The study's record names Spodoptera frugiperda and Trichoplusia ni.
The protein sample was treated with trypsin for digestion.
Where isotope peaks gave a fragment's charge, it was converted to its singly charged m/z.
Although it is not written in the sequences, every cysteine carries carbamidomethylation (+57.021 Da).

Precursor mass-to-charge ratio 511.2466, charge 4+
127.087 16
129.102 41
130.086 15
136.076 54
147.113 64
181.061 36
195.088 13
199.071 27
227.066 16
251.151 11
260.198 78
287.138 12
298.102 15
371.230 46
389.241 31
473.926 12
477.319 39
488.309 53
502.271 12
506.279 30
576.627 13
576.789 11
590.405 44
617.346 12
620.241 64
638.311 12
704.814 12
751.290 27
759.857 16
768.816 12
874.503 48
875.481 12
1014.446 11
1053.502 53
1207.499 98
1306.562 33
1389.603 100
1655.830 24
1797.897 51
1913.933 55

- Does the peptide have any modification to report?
  Modifications to report: none.

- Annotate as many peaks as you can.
  147.11 is y1; 260.20 is y2; 389.24 is y3; 488.31 is y4; 617.35 is y5; 874.50 is y8; 506.28 is y9++; 1655.83 is y14; 1797.90 is y16; 638.31 is y17+++; 129.10 is y1-H2O; 130.09 is y1-NH3; 371.23 is y3-H2O; 227.07 is b2-H2O; 298.10 is b3-H2O; 620.24 is b6-H2O; 751.29 is b7-H2O; 1207.50 is b11-H2O; 1306.56 is b12-H2O; 195.09 is int HG; 136.08 is immonium Y

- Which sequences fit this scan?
  EDAAHNMYVHGVTEVEIK (very high, 99%)

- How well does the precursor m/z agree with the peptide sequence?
  The calculated m/z equals 511.2466; accordingly, the error equals -0.1 ppm.

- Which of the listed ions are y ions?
  y1, y2, y3, y4, y5, y8, y9, y14, y16 and y17.